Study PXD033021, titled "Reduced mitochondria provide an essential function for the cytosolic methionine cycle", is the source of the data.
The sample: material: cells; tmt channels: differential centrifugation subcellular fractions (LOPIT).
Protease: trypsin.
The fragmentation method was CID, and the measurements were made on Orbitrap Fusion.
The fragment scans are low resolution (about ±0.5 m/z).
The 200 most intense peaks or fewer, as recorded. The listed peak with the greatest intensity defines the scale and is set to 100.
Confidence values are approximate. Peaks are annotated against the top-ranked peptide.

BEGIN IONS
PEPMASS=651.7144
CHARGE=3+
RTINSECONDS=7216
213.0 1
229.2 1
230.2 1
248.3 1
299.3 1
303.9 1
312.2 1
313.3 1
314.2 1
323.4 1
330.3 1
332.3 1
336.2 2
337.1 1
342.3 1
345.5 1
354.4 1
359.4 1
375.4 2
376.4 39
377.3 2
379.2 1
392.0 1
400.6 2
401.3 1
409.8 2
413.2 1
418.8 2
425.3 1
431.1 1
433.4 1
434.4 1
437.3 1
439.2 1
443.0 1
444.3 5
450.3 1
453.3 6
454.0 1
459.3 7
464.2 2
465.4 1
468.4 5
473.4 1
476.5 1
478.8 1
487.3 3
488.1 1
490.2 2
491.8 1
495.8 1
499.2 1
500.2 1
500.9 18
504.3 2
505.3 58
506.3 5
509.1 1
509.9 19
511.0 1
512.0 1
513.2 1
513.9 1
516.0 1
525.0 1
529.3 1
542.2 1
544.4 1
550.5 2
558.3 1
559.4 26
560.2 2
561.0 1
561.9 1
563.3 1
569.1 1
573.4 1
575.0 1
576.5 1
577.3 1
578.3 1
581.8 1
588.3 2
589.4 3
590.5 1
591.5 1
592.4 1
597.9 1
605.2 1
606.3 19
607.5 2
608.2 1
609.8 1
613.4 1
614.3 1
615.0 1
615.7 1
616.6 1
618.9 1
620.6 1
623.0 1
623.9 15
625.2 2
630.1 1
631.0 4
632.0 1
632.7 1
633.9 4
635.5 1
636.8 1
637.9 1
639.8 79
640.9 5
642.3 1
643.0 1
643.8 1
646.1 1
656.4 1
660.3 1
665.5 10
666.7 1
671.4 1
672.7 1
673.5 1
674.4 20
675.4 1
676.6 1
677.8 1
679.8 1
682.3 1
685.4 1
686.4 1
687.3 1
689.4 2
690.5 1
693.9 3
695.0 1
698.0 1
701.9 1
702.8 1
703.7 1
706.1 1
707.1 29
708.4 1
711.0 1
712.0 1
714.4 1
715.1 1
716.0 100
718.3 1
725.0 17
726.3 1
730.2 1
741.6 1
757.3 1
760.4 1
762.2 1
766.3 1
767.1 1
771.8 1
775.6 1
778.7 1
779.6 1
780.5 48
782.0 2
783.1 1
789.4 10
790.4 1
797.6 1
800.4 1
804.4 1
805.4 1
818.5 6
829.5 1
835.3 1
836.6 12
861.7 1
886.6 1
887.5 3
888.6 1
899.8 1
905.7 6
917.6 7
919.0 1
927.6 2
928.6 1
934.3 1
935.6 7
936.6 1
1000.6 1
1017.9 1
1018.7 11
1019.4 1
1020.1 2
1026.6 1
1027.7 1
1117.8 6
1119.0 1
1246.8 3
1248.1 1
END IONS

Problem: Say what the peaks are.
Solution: [(376.4, "y1 +K[TMT6plex]"), (505.3, "y2 +E"), (606.3, "y3 +T"), (836.6, "y5 +ET"), (935.6, "y6 +V"), (468.4, "y6^2"), (905.7, "b6"), (453.3, "b6^2"), (1018.7, "b7 +I"), (509.9, "b7^2"), (1117.8, "b8 +V"), (559.4, "b8^2"), (1246.8, "b9 +E"), (725.0, "b11^2 +TT"), (487.3, "y2-H2O"), (818.5, "y5-H2O"), (917.6, "y6-H2O"), (459.3, "y6-H2O^2"), (887.5, "b6-H2O"), (444.3, "b6-H2O^2"), (500.9, "b7-H2O^2"), (665.5, "b10-H2O^2"), (716.0, "b11-H2O^2"), (789.4, "b12^2 or y12^2"), (488.1, "y2-H2O M+1"), (506.3, "y2 M+1"), (607.5, "y3 M+1"), (888.6, "b6-H2O M+1"), (936.6, "y6 M+1"), (1119.0, "b8 M+1")]

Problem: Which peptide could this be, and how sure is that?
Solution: [TMT6plex]-FIVTNTIVETTEK[TMT6plex] 0.99

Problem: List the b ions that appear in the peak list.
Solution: b6, b7, b8, b9 and b11.

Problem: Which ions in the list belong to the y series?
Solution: y1, y2, y3, y5 and y6.